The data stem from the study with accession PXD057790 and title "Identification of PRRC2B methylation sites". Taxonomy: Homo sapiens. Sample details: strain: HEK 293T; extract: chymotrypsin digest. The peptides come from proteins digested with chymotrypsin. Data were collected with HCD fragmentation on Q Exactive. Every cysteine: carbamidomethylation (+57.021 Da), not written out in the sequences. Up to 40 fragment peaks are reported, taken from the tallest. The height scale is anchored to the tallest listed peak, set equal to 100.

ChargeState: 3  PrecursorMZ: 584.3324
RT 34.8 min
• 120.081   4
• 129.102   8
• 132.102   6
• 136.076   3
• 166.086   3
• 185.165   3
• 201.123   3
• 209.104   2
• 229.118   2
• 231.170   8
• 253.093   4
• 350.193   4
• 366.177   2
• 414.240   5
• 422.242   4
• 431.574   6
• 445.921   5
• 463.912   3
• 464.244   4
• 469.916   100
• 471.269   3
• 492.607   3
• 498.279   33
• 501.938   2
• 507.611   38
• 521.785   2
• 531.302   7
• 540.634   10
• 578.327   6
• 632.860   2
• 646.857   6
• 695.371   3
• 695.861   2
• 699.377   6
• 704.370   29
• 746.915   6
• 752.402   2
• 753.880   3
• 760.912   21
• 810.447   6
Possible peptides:
  RDAKLDKSQIHDIVL (firm)
Mods: none; Precursor mass error: +0.9 ppm; Protein: Heat shock cognate 71 kDa protein (HSPA8, P11142); Protein positions: 322-336; Taxon: Homo sapiens
Fragment assignments: y1+ (132.10), y2+ (231.17), b6++ (350.19), internal IHD (366.18), b7++ (414.24), b4+ (471.27), b9++ (521.79), b10++ (578.33), b11++ (646.86), b12-H2O++ (695.37), b12-NH3++ (695.86), b6+ (699.38), b12++ (704.37), b13-NH3++ (752.40), b13++ (760.91), b14++ (810.45)